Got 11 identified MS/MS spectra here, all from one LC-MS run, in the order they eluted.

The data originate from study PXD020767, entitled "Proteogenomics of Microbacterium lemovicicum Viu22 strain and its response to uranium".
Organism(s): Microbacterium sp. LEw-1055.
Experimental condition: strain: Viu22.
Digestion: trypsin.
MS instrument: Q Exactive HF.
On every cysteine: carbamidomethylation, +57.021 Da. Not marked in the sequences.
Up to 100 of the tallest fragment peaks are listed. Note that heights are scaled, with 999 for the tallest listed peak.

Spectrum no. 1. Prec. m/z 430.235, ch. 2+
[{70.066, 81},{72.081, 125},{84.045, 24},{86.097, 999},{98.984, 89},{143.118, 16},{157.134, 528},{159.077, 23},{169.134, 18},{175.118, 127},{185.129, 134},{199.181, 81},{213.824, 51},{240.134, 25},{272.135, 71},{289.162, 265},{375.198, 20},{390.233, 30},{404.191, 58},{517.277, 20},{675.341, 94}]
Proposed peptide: ALGTIDNR
Confidence: confident
Alternatives: -
Share of listed intensity explained: 81% | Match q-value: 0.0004 | Residues the ladder does not order: A1-L2, G3-T4
Ion assignments: imm L/I 86.097; a2 157.134; GT internal 159.077; y1 175.118; b2 185.129; y2-NH3 272.135; y2 289.162; y3 404.191; y4 517.277; y6 675.341

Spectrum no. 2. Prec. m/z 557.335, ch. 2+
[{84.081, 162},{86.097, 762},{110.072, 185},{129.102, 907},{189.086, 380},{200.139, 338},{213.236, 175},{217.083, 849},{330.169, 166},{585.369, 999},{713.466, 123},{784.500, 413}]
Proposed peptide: SEIAKPVLTR
Confidence: probable
Alternatives: -
Share of listed intensity explained: 77% | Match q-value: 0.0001 | Residues the ladder does not order: S1-E2, P6-R10
Ion assignments: imm K-NH3 84.081; imm L/I 86.097; a2 189.086; AK internal 200.139; b2 217.083; b3 330.169; y5 585.369; y6 713.466; y7 784.500

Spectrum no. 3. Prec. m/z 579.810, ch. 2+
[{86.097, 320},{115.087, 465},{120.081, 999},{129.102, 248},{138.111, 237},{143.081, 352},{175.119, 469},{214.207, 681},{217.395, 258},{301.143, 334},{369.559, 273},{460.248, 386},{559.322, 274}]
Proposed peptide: AAASGELVAVDR
Confidence: probable
Alternatives: -
Share of listed intensity explained: 43% | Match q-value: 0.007 | Residues the ladder does not order: A3-L7, A9-D11
Ion assignments: imm L/I 86.097; a2 115.087; b2 143.081; y1 175.119; y4 460.248; y5 559.322

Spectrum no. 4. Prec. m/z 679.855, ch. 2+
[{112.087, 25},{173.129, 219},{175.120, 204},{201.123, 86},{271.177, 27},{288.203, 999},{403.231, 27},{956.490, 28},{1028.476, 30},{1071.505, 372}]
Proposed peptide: SLLGQEGRDDLR
Confidence: probable
Alternatives: -
Share of listed intensity explained: 100% | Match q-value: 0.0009 | Residues the ladder does not order: S1-L2, L3-D9
Ion assignments: imm R-NH3 112.087; a2 173.129; y1 175.120; b2 201.123; y2-NH3 271.177; y2 288.203; y3 403.231; b9 956.490; y9-NH3 1028.476; b10 1071.505

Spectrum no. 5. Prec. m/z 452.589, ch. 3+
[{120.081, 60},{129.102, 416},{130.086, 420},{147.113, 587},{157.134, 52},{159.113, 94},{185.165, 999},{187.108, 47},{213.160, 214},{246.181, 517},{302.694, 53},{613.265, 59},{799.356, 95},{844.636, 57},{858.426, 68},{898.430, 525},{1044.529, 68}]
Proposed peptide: VIVSVPREDDVK
Confidence: probable
Alternatives: -
Share of listed intensity explained: 79% | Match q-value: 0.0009 | Residues the ladder does not order: V1-I2, S4-V5, P6-D10
Ion assignments: y1-H2O 129.102; y1-NH3 130.086; y1 147.113; VS-CO internal 159.113; a2 185.165; VS internal 187.108; b2 213.160; y2 246.181; y7 858.426; y9 1044.529

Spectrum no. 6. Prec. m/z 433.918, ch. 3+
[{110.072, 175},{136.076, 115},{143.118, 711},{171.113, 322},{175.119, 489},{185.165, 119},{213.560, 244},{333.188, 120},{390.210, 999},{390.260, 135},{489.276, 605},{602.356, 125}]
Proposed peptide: AVAQGATVLVGGTR
Confidence: probable
Alternatives: -
Share of listed intensity explained: 81% | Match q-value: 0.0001 | Residues the ladder does not order: A1-V2, A3-V8, G12-T13
Ion assignments: a2 143.118; b2 171.113; y1 175.119; y3 333.188; y4 390.210; y5 489.276; y6 602.356

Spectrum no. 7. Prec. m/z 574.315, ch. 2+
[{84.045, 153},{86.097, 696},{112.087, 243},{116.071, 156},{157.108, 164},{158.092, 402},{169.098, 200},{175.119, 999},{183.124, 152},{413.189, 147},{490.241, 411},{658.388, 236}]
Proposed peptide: RAFDLLQER
Confidence: probable
Alternatives: -
Share of listed intensity explained: 83% | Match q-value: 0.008 | Residues the ladder does not order: R1-D4, L5-E8
Ion assignments: imm E-H2O 84.045; imm L/I 86.097; imm R-NH3 112.087; y1-H2O 157.108; y1-NH3 158.092; y1 175.119; b4 490.241; y5 658.388

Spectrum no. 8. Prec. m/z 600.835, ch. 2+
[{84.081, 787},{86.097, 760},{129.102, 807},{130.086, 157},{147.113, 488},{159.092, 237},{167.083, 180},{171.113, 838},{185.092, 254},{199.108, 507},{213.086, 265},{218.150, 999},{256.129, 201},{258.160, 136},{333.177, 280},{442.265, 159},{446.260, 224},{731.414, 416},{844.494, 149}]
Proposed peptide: TPSAIWVIDAK
Confidence: confident
Alternatives: -
Share of listed intensity explained: 93% | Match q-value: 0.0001 | Residues the ladder does not order: T1-P2, S3-A4, W6-V7
Ion assignments: imm K-NH3 84.081; imm L/I 86.097; y1-H2O 129.102; y1-NH3 130.086; y1 147.113; imm W 159.092; PS-H2O internal 167.083; a2 171.113; PS internal 185.092; b2 199.108; y2 218.150; PSA internal 256.129; y3 333.177; y4 446.260; y6 731.414; y7 844.494

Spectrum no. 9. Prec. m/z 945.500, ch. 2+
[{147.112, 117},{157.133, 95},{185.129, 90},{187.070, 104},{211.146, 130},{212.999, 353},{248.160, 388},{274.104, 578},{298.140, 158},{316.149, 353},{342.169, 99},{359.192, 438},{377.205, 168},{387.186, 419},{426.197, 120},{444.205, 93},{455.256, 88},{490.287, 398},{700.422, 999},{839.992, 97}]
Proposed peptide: LSDALGAGSM(+15.99)TGLPIIETK
Confidence: probable
Alternatives: -
Share of listed intensity explained: 81% | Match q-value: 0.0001 | Residues the ladder does not order: L1-D3, L5-L13, P14-I15
Ion assignments: y1 147.112; AL-CO internal 157.133; AL internal 185.129; DA internal 187.070; y2 248.160; SDA internal 274.104; b3-H2O 298.140; b3 316.149; y3-H2O 359.192; y3 377.205; b4 387.186; y4 490.287; y6 700.422

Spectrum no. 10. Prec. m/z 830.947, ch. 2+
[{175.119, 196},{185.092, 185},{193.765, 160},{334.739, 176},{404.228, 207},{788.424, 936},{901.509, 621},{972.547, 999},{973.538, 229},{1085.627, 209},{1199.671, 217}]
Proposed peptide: STTTANLAIALAETGAR
Confidence: probable
Alternatives: -
Share of listed intensity explained: 82% | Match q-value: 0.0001 | Residues the ladder does not order: S1-A5, A10-E13, T14-A16
Ion assignments: y1 175.119; y4 404.228; y8 788.424; y9 901.509; y10 972.547; y11 1085.627; y12 1199.671

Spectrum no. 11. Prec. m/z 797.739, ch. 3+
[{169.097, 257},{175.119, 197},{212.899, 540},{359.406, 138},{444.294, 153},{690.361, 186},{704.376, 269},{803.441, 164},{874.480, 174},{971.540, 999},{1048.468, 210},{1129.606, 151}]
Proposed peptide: YRDALAAGDDTLGTPAVMEAVVR
Confidence: probable
Alternatives: -
Share of listed intensity explained: 80% | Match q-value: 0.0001 | Residues the ladder does not order: Y1-A6, A7-D10, T11-L12, G13-T14, M18-E19, A20-V22
Ion assignments: PA internal 169.097; y1 175.119; y4 444.294; b6 690.361; y6 704.376; y7 803.441; y8 874.480; y9 971.540; b10 1048.468; y11 1129.606